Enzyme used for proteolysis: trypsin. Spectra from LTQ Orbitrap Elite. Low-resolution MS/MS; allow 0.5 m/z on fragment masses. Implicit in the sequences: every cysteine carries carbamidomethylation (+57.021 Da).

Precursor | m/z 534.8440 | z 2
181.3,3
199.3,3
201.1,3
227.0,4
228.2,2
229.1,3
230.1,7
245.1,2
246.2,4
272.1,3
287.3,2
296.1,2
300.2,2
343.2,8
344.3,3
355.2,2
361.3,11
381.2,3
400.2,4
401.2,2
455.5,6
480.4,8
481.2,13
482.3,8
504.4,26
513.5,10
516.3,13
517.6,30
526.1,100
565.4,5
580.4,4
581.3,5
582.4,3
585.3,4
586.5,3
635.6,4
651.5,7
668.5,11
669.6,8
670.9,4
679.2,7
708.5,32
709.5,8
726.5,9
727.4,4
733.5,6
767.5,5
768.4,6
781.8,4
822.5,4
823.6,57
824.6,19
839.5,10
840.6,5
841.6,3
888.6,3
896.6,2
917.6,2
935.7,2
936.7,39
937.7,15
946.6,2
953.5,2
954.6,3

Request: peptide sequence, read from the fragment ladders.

The precursor ion at m/z 534.8440 carries charge 2+, so its neutral mass is 1067.673 Da.

Here is the y series, read from the C-terminus and starting from water plus a proton (19.018):
y ion 181.3: +162.3 = a gap, left open
y ion 504.4: +323.1 = a gap that could be C(+57.02) + Y, or H + W
y ion 651.5: +147.1 = F
y ion 708.5: +57.0 = G
y ion 823.6: +115.1 = D
y ion 936.7: +113.1 = L/I
What is left from the last y ion to MH+: 132.0 = a gap, left open

b series from the N-terminal end, starting value H+ (1.007):
b2 246.2: +245.2 = a gap that could be M + N
b3 361.3: +115.1 = D
b5 565.4: +204.1 = a gap that could be F + G, or G + M(+15.99)
b ion 888.6: +323.2 = a gap that could be C(+57.02) + Y, or H + W
From the final b ion to the full peptide (MH+, water subtracted): 162.1 = a gap, left open

The steps fix [132.0 Da]LDGF[323.2 Da][162.3 Da], where a mass stands for residues that they leave open. L is written for L/I.

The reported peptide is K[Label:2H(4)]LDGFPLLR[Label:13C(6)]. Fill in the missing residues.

- K[Label:2H(4)]: calculated 132.120, observed 132.0
- PLL: calculated 323.221, observed 323.2
- R[Label:13C(6)]: calculated 162.121, observed 162.3
Total: 1067.674 Da calculated, 1067.673 Da from the precursor.

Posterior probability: 0.99
Fragment matches: 526.1 = prec-H2O 2+, 823.6 = y7, 936.7 = y8, 708.5 = y6, 504.4 = y4, 824.6 = y7 M+1, 937.7 = y8 M+1, 361.3 = b3, 343.2 = b3-H2O, 709.5 = y6 M+1, 651.5 = y5, 565.4 = b5, 400.2 = b4-H2O, 246.2 = b2, 888.6 = b8, 181.3 = y1